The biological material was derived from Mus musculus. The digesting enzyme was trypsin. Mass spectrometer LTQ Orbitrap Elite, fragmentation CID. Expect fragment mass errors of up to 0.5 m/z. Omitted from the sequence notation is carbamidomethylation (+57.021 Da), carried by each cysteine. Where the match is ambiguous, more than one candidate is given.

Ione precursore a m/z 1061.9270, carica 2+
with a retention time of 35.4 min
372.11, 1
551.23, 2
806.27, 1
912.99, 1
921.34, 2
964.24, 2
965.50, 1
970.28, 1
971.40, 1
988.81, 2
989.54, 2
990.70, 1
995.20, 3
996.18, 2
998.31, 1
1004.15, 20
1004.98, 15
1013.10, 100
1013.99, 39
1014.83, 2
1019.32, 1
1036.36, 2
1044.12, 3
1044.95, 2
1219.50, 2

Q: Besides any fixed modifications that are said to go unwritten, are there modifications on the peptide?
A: Yes, the peptide carries phosphorylation on S8.

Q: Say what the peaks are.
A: 989.54 [y8]; 551.23 [b5]; 1019.32 [b9]; 806.27 [b8-H3PO4]; 921.34 [b9-H3PO4]; 1036.36 [b10-H3PO4]; 1013.10 [precursor-H3PO4++]; 990.70 [y8 M+1]

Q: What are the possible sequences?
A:
  LANHDEGS(ph)DDEEEETPKK | 0.99

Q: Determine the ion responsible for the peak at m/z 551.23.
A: For m/z 551.23, the assignment is b5: the first 5 residues (LANHD), charge 1+.

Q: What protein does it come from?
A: Coiled-coil and C2 domain-containing protein 1A (Cc2d1a, Q8K1A6), residues 428 to 445.

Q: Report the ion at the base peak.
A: What appears at m/z 1013.10 is precursor-H3PO4++, namely the whole peptide after loss of phosphoric acid.